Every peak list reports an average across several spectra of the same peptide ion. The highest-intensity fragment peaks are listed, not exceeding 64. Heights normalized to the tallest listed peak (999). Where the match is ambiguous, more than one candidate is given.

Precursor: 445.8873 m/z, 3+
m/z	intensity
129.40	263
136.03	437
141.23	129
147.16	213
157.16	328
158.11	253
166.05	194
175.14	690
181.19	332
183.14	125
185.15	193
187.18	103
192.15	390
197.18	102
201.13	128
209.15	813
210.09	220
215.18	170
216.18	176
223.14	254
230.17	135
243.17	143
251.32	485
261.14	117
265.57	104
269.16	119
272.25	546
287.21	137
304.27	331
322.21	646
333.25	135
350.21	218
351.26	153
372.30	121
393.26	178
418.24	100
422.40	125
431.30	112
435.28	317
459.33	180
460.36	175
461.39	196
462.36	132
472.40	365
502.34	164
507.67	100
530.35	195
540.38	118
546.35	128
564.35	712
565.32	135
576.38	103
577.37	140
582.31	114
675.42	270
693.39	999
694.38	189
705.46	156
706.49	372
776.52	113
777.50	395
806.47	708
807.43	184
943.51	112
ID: AHLAHLEEMER - very high
PTMs: none
Chemical formula: C56H90N18O18S
Calculated mass: 1334.6401 Da
Intensity explained: 48%
Backbone bonds with an ion: 8 of 10
Order taken from the database: A1-H2, L3-A4
Fragment ions:
m/z 157.16: y1-H2O
m/z 175.14: y1
m/z 181.19: a2
m/z 197.18: b4^2
m/z 209.15: b2
m/z 287.21: y2-NH3
m/z 304.27: y2
m/z 322.21: b3 or b6^2
m/z 393.26: b4
m/z 418.24: y3-NH3
m/z 435.28: y3
m/z 472.40: y7^2
m/z 530.35: b5
m/z 546.35: y4-H2O
m/z 564.35: y4
m/z 565.32: y4 13C
m/z 693.39: y5
m/z 694.38: y5 13C
m/z 806.47: y6
m/z 807.43: y6 13C
m/z 943.51: y7

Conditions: Sampled organism(s): Zea mays. Fragmentation was done with HCD. Low-resolution MS/MS; allow 0.5 m/z on fragment masses.